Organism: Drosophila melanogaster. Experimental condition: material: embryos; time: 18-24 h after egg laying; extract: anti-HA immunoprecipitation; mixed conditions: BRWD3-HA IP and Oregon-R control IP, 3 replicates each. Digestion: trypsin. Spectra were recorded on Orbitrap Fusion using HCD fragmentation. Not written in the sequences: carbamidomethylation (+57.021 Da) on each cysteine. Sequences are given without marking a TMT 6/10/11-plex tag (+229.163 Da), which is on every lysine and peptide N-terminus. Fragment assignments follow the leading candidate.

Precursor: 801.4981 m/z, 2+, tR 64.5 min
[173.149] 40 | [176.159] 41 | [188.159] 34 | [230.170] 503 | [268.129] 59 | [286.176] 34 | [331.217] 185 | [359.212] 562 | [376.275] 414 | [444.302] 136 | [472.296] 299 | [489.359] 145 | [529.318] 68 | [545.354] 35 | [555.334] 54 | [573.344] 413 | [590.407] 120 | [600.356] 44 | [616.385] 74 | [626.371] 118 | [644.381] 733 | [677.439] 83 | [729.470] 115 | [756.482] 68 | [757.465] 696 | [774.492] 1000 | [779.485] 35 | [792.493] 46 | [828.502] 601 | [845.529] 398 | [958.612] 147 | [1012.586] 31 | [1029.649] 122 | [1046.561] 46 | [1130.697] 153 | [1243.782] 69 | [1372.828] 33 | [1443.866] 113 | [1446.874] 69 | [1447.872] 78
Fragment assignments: 376.275 y1+ +K, 489.359 y2+ +I, 590.407 y3+ +T, 677.439 y4+ +S, 774.492 y5+ +P, 845.529 y6+ +A, 958.612 y7+ +L, 1029.649 y8+ +A, 1130.697 y9+ +T, 1243.782 y10+ +I, 359.212 b1+ +E, 472.296 b2+ +I, 573.344 b3+ +T, 644.381 b4+ +A, 757.465 b5+ +L, 828.502 b6+ +A, 1012.586 b8+ +PS, 756.482 y5-H2O+, 555.334 b3-H2O+, 626.371 b4-H2O+, 331.217 a1+, 444.302 a2+, 545.354 a3+, 616.385 a4+, 729.470 a5+, 792.493 parent-H2O++, 286.176 int(ITA), 230.170 cleaved tag
Proposed sequence: EITALAPSTIK (prob. 99%)
Modified residues: only the fixed ones
Theoretical neutral mass: 1600.9806 Da
Bonds covered: 10 of 10
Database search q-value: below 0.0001
Precursor neutral mass: 1600.982 Da
Residues the ladder does not order: none